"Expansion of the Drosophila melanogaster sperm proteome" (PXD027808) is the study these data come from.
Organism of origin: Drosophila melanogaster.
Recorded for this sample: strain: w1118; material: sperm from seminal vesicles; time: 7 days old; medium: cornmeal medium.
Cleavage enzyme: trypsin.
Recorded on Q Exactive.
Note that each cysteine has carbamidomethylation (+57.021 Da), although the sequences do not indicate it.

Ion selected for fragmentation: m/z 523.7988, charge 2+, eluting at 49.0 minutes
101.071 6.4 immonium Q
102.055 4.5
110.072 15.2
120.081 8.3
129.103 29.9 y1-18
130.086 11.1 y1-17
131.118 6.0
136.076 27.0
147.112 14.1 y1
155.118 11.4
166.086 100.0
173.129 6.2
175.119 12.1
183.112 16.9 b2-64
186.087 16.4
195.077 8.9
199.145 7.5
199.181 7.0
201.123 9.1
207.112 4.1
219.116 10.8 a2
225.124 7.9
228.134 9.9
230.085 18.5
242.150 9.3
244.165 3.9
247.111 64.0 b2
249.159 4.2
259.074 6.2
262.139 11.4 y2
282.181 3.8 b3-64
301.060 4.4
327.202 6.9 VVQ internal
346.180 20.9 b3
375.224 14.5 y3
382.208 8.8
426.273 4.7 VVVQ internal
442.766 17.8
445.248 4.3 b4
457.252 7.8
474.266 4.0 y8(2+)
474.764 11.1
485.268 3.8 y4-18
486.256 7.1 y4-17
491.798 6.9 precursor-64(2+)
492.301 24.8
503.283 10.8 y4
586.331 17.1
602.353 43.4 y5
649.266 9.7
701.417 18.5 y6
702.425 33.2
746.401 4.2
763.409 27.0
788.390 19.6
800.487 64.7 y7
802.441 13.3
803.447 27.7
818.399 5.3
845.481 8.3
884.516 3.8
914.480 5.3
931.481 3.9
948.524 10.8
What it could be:
* VM(+15.99)VVVQIDK	confident
PTMs: oxidation on M2; Formula: C46H83N11O14S; Theoretical neutral mass: 1045.5842 Da; Precursor mass error: -1.1 ppm; Bonds covered: 8 of 8; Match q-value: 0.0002; Source protein: Dynein axonemal heavy chain 7 (Dhc36C, A0A6H2EJG3); Organism: Drosophila melanogaster; Neutral mass: 1045.583 Da; Stretches of unproven order: none